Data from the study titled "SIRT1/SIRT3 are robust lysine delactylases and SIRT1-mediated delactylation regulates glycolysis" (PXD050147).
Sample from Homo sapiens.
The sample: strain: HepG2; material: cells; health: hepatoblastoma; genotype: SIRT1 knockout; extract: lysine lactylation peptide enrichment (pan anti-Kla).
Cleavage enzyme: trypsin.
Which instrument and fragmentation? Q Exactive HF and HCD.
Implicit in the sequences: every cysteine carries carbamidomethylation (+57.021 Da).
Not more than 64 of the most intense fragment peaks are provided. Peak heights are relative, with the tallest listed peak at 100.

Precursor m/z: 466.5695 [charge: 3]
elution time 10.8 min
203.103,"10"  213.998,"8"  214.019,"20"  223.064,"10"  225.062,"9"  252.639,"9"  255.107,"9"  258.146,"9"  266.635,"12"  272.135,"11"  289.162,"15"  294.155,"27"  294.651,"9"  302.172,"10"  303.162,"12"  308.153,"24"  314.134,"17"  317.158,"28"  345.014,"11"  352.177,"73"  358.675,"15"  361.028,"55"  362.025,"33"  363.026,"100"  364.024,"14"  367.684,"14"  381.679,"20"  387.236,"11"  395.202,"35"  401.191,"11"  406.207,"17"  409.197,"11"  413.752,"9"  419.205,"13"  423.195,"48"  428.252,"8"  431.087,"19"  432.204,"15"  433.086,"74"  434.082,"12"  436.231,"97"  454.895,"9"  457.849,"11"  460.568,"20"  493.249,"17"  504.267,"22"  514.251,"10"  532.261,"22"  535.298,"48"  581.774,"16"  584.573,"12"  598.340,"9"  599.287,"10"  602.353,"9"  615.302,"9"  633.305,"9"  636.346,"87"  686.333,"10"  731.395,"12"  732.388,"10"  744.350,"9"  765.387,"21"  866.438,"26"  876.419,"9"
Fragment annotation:
| m/z | ion |
|---|---|
| 258.146 | b2 |
| 266.635 | b4++ |
| 272.135 | y2-NH3 |
| 289.162 | y2 |
| 308.153 | b5-H2O++ |
| 317.158 | b5++ |
| 381.679 | b6++ |
| 395.202 | b3 |
| 419.205 | y3-NH3 |
| 423.195 | b7-H2O++ |
| 432.204 | b7++ |
| 436.231 | y3 |
| 460.568 | prec-H2O+++ |
| 493.249 | y8-H2O++ |
| 504.267 | a4 |
| 514.251 | b4-H2O |
| 532.261 | b4 |
| 535.298 | y4 |
| 599.287 | y10++ |
| 615.302 | b5-H2O |
| 633.305 | b5 |
| 636.346 | y5 |
| 744.350 | b6-H2O |
| 765.387 | y6 |
| 866.438 | y7 |
Potential peptides:
  K(lac)GHHTETVFNR 90%
Modified residues: lactylation on K1 | Elemental formula: C60H92N20O19 | Error: +1.4 ppm | Share of listed intensity explained: 46% | Cleavages seen: 9 of 10 | Protein match: Chromodomain-helicase-DNA-binding protein 8 (CHD8, Q9HCK8) | Species: Homo sapiens | Stretches of unproven order: N10-R11